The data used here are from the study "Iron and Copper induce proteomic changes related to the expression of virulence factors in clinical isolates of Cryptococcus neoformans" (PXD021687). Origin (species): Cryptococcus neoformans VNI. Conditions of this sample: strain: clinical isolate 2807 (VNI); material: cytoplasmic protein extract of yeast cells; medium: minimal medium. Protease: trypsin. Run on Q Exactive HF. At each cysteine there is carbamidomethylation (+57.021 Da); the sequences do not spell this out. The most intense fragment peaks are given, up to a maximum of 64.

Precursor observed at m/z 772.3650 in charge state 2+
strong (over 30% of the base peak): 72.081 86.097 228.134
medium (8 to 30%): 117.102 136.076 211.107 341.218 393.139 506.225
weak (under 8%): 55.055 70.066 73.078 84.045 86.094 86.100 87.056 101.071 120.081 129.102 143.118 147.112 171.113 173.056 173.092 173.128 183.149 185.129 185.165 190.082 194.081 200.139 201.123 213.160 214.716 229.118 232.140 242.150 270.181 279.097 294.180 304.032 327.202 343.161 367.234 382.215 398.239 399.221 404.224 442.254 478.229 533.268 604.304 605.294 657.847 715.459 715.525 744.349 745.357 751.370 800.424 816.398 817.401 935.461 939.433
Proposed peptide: YDNLVGMFAEATGR - 99%
Modifications: none; Formula: C67H102N18O22S; Matched intensity: 43%; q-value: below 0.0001; Protein match: histidine--tRNA ligase (CNAG_01544, J9VYL9); Position in protein: 437-450; Order not fixed by the main ion series: Y1-D2, G6-M7, A11-T12, G13-R14
Assigned peaks: 72.081 = immonium V | 84.045 = immonium E-H2O | 86.097 = immonium L/I | 87.056 = immonium N | 120.081 = immonium F | 136.076 = immonium Y | 232.140 = y2 | 270.181 = int LVG | 279.097 = b2 | 327.202 = int NLV | 343.161 = int DNL | 393.139 = b3 | 404.224 = y4 | 478.229 = a4 | 506.225 = b4 | 533.268 = y5 | 604.304 = y6 | 605.294 = b5 | 751.370 = y7 | 939.433 = y9